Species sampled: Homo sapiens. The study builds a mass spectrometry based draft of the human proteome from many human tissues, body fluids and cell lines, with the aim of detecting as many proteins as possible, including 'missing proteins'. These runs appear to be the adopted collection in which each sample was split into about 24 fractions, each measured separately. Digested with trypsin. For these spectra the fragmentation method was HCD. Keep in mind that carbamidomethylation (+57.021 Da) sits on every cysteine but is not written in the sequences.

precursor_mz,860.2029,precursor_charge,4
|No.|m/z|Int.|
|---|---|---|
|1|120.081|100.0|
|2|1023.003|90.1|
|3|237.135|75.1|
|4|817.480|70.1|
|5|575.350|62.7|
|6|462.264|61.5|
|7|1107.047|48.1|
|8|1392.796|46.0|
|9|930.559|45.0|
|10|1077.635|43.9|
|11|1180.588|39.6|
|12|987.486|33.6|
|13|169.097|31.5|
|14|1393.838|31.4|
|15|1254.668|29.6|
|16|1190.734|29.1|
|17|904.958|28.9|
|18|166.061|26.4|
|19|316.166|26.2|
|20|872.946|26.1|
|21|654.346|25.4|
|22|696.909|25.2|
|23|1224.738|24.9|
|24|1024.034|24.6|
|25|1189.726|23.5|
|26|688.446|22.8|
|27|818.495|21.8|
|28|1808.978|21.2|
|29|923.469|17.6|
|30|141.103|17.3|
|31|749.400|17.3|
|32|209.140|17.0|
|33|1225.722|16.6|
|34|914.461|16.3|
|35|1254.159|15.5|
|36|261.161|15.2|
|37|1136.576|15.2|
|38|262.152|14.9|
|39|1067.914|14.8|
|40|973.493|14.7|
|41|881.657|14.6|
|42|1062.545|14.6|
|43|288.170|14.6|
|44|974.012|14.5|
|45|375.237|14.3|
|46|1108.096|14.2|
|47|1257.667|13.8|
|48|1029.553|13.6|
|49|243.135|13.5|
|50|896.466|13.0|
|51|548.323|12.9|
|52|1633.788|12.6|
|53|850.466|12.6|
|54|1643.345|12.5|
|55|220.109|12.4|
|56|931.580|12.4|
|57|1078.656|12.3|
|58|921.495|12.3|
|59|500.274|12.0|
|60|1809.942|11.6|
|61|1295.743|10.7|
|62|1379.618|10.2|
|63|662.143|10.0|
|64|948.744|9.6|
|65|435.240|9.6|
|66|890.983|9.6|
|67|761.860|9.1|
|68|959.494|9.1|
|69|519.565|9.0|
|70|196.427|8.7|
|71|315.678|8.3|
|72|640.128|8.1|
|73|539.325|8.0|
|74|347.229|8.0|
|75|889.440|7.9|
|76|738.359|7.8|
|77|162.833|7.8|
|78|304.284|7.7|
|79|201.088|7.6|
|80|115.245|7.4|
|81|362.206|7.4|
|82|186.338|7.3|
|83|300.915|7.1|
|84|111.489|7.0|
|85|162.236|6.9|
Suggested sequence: VHPTLGSGTAETRPPENTQAPAFFLELLSLSR with an M+1 precursor, probability 90%
Mods: none
Elemental formula: C153H242N42O48
Bond coverage: 20 of 31
Source protein: Serine/threonine-protein kinase/endoribonuclease IRE2 (ERN2, Q76MJ5)
Residues: 376-407
Taxon: Homo sapiens
Precursor neutral mass: 3436.782 Da (M+1 peak)
Peak assignments:
ion	m/z
imm F	120.08
internal AP-CO	141.10
internal AP	169.10
internal AE	201.09
a2	209.14
b2	237.14
internal LE	243.14
internal FL	261.16
y2	262.15
internal PAF	316.17
y3	375.24
b4	435.24
y4	462.26
y9^2	539.33
b5	548.32
y5	575.35
b13^2	654.35
y6	688.45
y12^2	696.91
b22^3	738.36
b8	749.40
y7	817.48
b17^2	872.95
b18-H2O^2	914.46
b10	921.50
b18^2	923.47
y8	930.56
y17-H2O^2	959.49
b19^2	987.49
b20^2	1023.00
b21-H2O^2	1062.55
y9	1077.64
b22^2	1107.05
b23^2	1180.59
y11	1295.74
y12	1392.80